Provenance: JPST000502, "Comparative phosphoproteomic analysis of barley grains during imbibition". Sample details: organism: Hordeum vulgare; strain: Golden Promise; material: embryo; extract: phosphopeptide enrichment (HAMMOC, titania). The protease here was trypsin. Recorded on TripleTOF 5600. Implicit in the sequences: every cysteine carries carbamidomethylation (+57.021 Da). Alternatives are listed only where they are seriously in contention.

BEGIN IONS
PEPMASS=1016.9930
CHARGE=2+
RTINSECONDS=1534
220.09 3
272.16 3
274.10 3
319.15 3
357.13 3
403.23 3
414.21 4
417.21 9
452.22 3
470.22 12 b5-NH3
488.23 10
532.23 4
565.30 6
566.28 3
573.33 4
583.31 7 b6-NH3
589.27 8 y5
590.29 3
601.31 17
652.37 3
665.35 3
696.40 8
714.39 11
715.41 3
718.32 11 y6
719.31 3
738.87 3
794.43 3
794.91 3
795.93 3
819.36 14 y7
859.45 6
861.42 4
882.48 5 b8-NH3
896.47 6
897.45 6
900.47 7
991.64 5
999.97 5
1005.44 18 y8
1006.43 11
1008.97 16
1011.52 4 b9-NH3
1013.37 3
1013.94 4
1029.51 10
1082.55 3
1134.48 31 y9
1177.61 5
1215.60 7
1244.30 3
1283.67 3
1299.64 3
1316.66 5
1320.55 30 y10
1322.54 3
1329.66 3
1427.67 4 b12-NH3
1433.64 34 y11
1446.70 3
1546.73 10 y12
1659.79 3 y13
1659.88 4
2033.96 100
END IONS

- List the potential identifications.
  NGTTLILWEWTEGDNQR 0.99

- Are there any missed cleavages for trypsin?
  Zero missed sites.